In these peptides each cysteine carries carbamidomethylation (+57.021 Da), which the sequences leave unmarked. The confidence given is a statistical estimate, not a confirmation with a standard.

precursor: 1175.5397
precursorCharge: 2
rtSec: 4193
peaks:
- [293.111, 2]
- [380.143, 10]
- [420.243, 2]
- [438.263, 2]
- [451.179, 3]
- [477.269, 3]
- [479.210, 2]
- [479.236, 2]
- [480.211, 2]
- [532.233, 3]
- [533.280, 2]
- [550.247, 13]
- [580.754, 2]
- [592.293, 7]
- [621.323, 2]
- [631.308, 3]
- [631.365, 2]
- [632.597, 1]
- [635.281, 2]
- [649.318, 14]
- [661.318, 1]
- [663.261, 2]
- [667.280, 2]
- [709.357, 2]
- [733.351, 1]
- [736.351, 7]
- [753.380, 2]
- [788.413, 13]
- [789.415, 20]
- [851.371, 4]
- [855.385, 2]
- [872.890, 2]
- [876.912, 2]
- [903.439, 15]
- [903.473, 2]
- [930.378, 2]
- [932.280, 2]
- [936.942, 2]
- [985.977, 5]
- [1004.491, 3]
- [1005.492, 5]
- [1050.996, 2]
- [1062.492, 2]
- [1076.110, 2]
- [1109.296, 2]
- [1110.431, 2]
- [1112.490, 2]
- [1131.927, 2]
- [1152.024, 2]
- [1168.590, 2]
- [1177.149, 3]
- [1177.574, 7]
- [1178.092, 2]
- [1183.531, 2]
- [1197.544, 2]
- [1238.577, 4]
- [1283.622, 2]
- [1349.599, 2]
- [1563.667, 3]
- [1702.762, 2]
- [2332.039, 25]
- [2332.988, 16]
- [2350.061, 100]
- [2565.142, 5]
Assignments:
mz,ion
420.24,y4
477.27,y5
592.29,y6
788.41,y8
903.44,y9
1004.49,y10
1238.58,y12
985.98,y19(2+)
380.14,b3
479.21,b4
550.25,b5
649.32,b6
736.35,b7
851.37,b8
1112.49,b10
1183.53,b11
532.23,b5-H2O
631.31,b6-H2O
621.32,a6
2350.06,parent
451.18,int. AYTD
Best hit: SYEVAVSDNFAYTDPVDGSVSK
Confidence in the match: confident
Also possible: none found
Mods: none
Molecular formula: C103H152N24O39
Monoisotopic mass: 2349.0649 Da
Intensity explained: 60%
Backbone bonds with an ion: 14 of 21
Measured neutral mass: 2349.065 Da
Residues whose order the peaks leave open: S1-E3, N9-F10, P15-V16, S19-K22

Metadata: The digesting enzyme was trypsin. The measurements were made on timsTOF Pro.